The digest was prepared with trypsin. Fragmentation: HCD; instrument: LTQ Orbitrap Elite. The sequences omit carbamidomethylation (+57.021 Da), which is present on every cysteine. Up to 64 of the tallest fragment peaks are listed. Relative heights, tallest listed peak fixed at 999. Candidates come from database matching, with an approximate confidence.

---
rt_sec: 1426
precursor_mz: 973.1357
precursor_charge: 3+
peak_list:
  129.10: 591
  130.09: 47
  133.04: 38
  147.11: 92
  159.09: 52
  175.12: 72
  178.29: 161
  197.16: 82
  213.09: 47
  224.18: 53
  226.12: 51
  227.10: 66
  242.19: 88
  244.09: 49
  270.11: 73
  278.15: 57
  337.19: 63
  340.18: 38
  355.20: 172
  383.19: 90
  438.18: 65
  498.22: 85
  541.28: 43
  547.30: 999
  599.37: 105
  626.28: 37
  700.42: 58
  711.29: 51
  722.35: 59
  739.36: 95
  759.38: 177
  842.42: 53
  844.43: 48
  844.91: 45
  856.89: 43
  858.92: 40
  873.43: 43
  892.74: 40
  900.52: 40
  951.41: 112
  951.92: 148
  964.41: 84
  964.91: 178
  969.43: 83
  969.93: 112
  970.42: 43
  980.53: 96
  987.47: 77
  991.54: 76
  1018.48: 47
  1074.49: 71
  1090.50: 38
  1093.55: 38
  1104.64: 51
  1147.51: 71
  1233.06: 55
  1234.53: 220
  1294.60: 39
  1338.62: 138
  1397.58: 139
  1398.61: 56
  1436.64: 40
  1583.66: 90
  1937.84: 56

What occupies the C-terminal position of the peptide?
Arginine (R)

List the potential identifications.
KLPDGIDQLPEKWYCSNNPDPQFR (prob. 99%)

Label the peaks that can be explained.
547.30 y4
1234.53 y10
759.38 y6
355.20 internal-PEK
1397.58 y11
1338.62 y22++
969.93 y15++ M+1
980.53 b9
383.19 internal-LPDG
1583.66 y12
242.19 b2
498.22 internal-PDGID
969.43 y15++
987.47 y8
270.11 internal-PDG
175.12 y1
1147.51 y18++
1074.49 y9
227.10 internal-PE
337.19 internal-PEK-H2O
1937.84 y15
224.18 b2-H2O
159.09 imm. W
226.12 internal-PQ
244.09 internal-DQ
213.09 internal-PD
970.42 y8-NH3
873.43 y7
892.74 y22+++
340.18 internal-LPE
133.04 imm. C(cam)
626.28 internal-PDGIDQ